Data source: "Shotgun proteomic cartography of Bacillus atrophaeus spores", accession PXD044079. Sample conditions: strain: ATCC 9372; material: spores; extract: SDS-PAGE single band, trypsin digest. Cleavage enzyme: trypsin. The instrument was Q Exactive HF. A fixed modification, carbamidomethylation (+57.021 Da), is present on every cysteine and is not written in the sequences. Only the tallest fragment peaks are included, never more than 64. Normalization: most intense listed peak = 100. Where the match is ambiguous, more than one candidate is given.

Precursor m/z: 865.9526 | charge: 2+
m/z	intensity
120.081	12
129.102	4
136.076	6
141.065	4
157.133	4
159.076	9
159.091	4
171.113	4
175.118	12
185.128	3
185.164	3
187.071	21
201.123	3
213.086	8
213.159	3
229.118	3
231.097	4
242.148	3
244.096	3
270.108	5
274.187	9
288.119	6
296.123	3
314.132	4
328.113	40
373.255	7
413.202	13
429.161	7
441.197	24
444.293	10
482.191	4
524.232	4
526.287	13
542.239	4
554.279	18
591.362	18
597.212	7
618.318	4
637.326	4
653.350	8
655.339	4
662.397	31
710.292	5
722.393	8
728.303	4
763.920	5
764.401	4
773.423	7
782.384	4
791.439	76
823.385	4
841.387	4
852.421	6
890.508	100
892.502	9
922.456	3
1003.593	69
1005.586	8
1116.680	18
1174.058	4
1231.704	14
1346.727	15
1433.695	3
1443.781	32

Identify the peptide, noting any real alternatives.
GETPDDLLVEAFAVVR
Assignment confidence: 99%

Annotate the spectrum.
y8 at 890.508, y7 at 791.439, y9 at 1003.593, int PDD at 328.113, y13 at 1443.781, y6 at 662.397, int PDDL at 441.197, b2 at 187.071, y5 at 591.362, y10 at 1116.680, int PDDLL at 554.279, y12 at 1346.727, y11 at 1231.704, y1 at 175.118, immonium F at 120.081, y4 at 444.293, y2 at 274.187, a2 at 159.076, int PD at 213.086, y13^2 at 722.393, int PDDLLV at 653.350, int TPDD at 429.161, y3 at 373.255, b6-H2O at 597.212, y7-H2O at 773.423, b3 at 288.119, b7-H2O at 710.292, y14-H2O^2 at 763.920, b3-H2O at 270.108, y14-NH3^2 at 764.401, int AV at 171.113, b8-H2O at 823.385, int ET at 231.097, int TPD at 314.132, b7 at 728.303, b8 at 841.387, b5-H2O at 482.191, int TPD-H2O at 296.123, int LV-CO at 185.164, int DL at 229.118, int LV at 213.159, int DL-CO at 201.123, b9-H2O at 922.456